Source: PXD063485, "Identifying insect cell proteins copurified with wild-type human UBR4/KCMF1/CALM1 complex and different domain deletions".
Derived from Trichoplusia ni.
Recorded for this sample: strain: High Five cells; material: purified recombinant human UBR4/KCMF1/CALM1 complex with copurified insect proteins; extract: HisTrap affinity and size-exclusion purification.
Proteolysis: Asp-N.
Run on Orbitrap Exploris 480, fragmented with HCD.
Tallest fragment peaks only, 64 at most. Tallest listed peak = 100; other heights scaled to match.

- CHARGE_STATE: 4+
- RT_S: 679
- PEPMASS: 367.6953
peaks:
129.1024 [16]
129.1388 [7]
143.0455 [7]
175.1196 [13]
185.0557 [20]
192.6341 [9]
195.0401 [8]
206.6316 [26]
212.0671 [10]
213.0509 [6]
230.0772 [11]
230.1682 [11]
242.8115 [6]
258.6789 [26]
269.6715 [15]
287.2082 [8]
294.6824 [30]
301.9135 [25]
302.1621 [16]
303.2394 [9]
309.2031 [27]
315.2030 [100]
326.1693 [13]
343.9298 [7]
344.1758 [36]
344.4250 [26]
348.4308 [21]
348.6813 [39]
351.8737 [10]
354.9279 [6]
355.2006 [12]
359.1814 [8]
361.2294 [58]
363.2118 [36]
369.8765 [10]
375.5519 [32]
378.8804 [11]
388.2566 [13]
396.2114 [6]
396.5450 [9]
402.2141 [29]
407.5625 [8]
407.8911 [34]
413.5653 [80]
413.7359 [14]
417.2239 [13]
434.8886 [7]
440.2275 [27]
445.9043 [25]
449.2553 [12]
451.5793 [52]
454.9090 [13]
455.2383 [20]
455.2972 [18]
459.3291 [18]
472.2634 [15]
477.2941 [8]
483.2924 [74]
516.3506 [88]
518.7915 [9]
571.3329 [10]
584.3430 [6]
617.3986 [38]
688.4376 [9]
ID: DNNARATHVSRAR (0.99)
Intensity explained: 25%
Source protein: Ankyrin repeat domain-containing protein 11 isoform X1 (LOC113494010, A0A7E5VHW3)
Precursor neutral mass: 1466.752 Da
Peak labels:
175.1196	y1
294.6824	y5++
363.2118	y6++
413.7359	y7++
449.2553	y8++
351.8737	y9+++
375.5519	y10+++
413.5653	y11+++
451.5793	y12+++
230.0772	b2
472.2634	y4-NH3
571.3329	y5-NH3
518.7915	y9-NH3++
212.0671	b2-H2O
213.0509	b2-NH3